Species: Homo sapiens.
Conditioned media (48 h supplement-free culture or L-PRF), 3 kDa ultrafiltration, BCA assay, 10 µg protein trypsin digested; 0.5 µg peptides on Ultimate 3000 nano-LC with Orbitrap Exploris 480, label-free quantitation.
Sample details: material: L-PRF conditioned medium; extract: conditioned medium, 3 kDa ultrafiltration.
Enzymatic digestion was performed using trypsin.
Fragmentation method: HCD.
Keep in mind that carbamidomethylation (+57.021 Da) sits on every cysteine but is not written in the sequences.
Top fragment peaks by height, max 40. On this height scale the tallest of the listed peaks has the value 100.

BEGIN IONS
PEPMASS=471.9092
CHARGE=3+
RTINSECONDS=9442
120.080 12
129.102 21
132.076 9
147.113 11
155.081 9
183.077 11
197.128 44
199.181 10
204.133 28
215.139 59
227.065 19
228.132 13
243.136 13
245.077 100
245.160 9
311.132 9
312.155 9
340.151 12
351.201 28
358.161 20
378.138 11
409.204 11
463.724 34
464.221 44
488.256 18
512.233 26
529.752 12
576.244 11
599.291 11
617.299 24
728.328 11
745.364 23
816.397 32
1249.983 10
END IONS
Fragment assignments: 147.11 is y1 +K, 204.13 is y2 +G, 351.20 is y3 +F, 488.26 is y4 +H, 617.30 is y5 +E, 745.36 is y6 +Q, 816.40 is y7 +A, 529.75 is y9++ +NQ, 243.14 is b2 +EL, 129.10 is y1-H2O, 599.29 is y5-H2O, 728.33 is y6-NH3, 463.72 is y8-H2O++, 464.22 is y8-NH3++, 215.14 is a2, 228.13 is LN internal, 120.08 is imm. F
Putative IDs:
1. ELLNQAQEHFGK - 0.99
PTMs: none
Molecular formula: C62H96N18O20
Theoretical neutral mass: 1412.7048 Da
Precursor mass error: +0.7 ppm
Share of listed intensity explained: 54%
Organism: Homo sapiens
Peptide ends: one end was not made by the enzyme